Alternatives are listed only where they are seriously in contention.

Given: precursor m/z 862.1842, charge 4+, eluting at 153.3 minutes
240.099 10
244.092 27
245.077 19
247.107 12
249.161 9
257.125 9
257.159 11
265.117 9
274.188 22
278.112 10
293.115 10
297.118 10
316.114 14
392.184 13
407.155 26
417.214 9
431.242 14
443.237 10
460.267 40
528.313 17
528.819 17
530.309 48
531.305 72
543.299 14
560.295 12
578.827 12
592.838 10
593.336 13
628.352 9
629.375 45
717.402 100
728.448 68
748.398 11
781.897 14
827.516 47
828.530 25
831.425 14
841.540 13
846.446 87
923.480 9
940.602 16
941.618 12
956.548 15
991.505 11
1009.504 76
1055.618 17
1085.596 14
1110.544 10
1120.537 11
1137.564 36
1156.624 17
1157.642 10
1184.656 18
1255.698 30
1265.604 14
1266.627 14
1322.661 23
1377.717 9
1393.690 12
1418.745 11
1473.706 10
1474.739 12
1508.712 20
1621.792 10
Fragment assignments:
274.19  y2
460.27  y3
531.31  y4
717.40  y6
846.45  y7
1009.50  y8
1137.56  y9
1265.60  y10
1322.66  y11
1393.69  y12
1508.71  y13
1621.79  y14
431.24  b4
530.31  b5
629.38  b6
728.45  b7
827.52  b8
940.60  b9
1055.62  b10
528.31  b10 2+
1184.66  b11
592.84  b11 2+
1255.70  b12
628.35  b12 2+
1418.75  b13
831.43  b15 2+
257.16  y2-NH3
443.24  y3-NH3
991.51  y8-H2O
1120.54  y9-NH3
244.09  int. NE
245.08  int. DE
257.13  int. QQ
265.12  int. EY-CO
278.11  int. YN
293.12  int. EY
316.11  int. DEA
392.18  int. YLD
407.16  int. YNE
528.82  b10 2+ M+1
593.34  b11 2+ M+1
Plausible peptides:
  VPPHVVVVLDEAYNEYLDAGQQYESVAWVR (0.99)
Elemental formula: C158H233N39O48; Bond coverage: 23 of 29; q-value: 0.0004; Protein match: Histidinol-phosphate aminotransferase (hisC, Q1LQH3); Location: 191-220

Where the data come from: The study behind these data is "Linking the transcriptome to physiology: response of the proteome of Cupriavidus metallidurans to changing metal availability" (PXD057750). Sample origin: Cupriavidus metallidurans CH34. Conditions of this sample: medium: Tris-buffered mineral salt medium with sodium gluconate. The protein sample was treated with trypsin for digestion. Fragmentation: HCD; instrument: Orbitrap Exploris 480.